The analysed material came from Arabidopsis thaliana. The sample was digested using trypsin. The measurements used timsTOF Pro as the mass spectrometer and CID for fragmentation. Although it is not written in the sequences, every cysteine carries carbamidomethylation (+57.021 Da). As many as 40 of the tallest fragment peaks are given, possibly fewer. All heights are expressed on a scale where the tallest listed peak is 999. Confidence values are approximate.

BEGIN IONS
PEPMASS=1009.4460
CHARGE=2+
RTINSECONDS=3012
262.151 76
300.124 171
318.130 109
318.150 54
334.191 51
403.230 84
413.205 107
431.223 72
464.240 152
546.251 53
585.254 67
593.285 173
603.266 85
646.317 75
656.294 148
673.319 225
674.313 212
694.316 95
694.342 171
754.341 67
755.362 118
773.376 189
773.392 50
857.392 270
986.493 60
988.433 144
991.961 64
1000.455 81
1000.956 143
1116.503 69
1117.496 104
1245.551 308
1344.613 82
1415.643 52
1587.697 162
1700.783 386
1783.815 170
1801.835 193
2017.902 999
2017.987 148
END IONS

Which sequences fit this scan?
DTTLN(deam)GAVEQMYTEMASR - firm, 99%

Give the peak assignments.
y2	262.151
b3-H2O	300.124
b3	318.130
b4-H2O	413.205
b4	431.223
y4	464.240
b5	546.251
b6-H2O	585.254
y5	593.285
b6	603.266
b7-H2O	656.294
b7	674.313
y6	694.316
b8-H2O	755.362
b8	773.376
y7	857.392
y8	988.433
parent-H2O++	1000.455
parent-NH3++	1000.956
y9	1116.503
y10	1245.551
y11	1344.613
y12	1415.643
y14	1587.697
y15	1700.783
y16-H2O	1783.815
y16	1801.835
parent	2017.902

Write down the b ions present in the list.
b3, b4, b5, b6, b7 and b8.

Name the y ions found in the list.
y2, y4, y5, y6, y7, y8, y9, y10, y11, y12, y14, y15 and y16.